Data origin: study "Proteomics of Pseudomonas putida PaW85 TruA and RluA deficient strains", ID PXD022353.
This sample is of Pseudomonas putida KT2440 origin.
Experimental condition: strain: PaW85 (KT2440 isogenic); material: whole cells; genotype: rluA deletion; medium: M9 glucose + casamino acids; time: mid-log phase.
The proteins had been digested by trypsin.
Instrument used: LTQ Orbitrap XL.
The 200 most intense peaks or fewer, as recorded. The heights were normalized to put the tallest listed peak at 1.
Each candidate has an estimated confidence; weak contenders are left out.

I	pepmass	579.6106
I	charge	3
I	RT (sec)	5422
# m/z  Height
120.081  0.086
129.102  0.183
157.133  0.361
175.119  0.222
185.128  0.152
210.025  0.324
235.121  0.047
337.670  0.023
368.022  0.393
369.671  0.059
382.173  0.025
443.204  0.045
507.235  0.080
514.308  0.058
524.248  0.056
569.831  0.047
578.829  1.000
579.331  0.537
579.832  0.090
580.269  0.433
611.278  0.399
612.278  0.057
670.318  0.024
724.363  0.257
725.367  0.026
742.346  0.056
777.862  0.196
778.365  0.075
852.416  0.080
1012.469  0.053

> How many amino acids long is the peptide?
The peptide has 15 residues.

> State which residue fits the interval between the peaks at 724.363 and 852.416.
The residue matching the gap of 128.053 is glutamine (Q), residue mass 128.059.

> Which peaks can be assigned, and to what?
175.119: y1+ +R; 524.248: y4+ +SFD; 611.278: y5+ +S; 724.363: y6+ +I; 852.416: y7+ +Q; 369.671: b7++; 443.204: b8++ +F; 507.235: b9++ +Q; 120.081: Imm-F; 612.278: y5+ 13C; 725.367: y6+ 13C

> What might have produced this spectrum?
GGM[Oxidation]KPHNFQISSFDR
How sure: 0.90
Competing matches: none found

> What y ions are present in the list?
y1, y4, y5, y6 and y7.

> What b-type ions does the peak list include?
b7, b8 and b9.